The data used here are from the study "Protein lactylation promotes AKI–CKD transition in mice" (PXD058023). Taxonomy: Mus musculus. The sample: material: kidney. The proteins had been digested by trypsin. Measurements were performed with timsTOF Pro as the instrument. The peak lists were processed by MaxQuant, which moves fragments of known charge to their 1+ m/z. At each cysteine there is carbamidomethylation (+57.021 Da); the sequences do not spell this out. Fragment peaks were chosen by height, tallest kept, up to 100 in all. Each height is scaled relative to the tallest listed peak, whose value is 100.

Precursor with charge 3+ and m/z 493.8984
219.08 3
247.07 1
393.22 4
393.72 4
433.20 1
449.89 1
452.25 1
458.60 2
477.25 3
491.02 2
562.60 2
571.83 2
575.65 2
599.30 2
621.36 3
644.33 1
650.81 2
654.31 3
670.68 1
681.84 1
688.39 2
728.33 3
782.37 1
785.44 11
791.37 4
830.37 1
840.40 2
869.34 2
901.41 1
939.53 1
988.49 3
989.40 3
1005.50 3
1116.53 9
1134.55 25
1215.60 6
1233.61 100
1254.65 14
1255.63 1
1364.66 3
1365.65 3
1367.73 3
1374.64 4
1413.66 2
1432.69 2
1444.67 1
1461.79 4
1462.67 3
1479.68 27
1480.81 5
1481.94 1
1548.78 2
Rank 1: DMVEK[hydroxyisobutyryl]HSDFASK (90%)
Elemental formula: C63H98N16O23S
Intensity explained: 64%
Backbone bonds with an ion: 7 of 11
Measured neutral mass: 1478.673 Da
What each peak is: [(219.08, "a2+"), (247.07, "b2+"), (452.25, "y4+"), (654.31, "y6+"), (791.37, "y7+"), (988.49, "y8-NH3+"), (1005.50, "y8+"), (1116.53, "y9-H2O+"), (1134.55, "y9+"), (1215.60, "y10-H2O+"), (1233.61, "y10+"), (1364.66, "y11+"), (1479.68, "precursor+")]